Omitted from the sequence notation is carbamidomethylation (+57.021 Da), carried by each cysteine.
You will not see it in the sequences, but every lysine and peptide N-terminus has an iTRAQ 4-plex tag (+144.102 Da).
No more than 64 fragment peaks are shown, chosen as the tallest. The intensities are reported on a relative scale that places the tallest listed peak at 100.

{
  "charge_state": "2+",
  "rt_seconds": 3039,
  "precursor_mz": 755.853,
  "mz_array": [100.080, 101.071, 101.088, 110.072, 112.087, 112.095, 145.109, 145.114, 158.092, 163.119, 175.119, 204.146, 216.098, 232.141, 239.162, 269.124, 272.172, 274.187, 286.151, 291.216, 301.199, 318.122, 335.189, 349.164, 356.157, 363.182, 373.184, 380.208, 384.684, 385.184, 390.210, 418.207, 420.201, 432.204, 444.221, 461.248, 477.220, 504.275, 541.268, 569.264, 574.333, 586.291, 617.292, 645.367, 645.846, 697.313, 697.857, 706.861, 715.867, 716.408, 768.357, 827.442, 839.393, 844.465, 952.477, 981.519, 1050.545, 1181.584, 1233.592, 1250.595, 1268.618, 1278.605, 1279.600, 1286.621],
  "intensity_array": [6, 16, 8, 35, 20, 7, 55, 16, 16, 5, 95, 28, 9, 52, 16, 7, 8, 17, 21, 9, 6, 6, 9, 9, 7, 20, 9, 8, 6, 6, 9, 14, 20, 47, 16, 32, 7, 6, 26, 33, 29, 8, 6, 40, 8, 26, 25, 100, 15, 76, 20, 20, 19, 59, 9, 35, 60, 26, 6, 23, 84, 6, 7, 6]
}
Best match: SMS[Phospho]HQAAIASQR
Conf.: secure
Calculated monoisotopic mass: 1509.6881 Da | Intensity explained: 73% | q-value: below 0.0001 | Taxon: Mus musculus | Precursor neutral mass: 1509.691 Da
Explained peaks: imm(Q) 101.07, imm(H) 110.07, imm(R-NH3) 112.09, intact tag 145.11, y1-NH3 158.09, y1 175.12, a1 204.15, int. SQ 216.10, b1 232.14, y2-NH3 286.15, a2 335.19, b2 363.18, y3-NH3 373.18, b6-H3PO4²⁺ 384.68, y3 390.21, b7-H3PO4²⁺ 420.20, b3-H3PO4 432.20, y4-NH3 444.22, y4 461.25, b4-H3PO4 569.26, y5 574.33, y6 645.37, b5-H3PO4 697.31, parent-H3PO4²⁺ 706.86, y7 716.41, b6-H3PO4 768.36, y8-NH3 827.44, b7-H3PO4 839.39, y8 844.47, b8-H3PO4 952.48, y9 981.52, y10-H3PO4 1050.55, y11-H3PO4 1181.58

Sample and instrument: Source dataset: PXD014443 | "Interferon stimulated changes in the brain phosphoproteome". The sample was obtained from Mus musculus. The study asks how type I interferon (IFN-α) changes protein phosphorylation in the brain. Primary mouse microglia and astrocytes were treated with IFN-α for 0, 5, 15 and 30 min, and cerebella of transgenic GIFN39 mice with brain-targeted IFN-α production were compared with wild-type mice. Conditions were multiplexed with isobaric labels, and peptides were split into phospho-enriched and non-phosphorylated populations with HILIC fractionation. Conditions of this sample: material: primary astrocytes; extract: singly phosphorylated peptides; fraction: 2. Proteins were digested with trypsin. These spectra were measured on Q Exactive.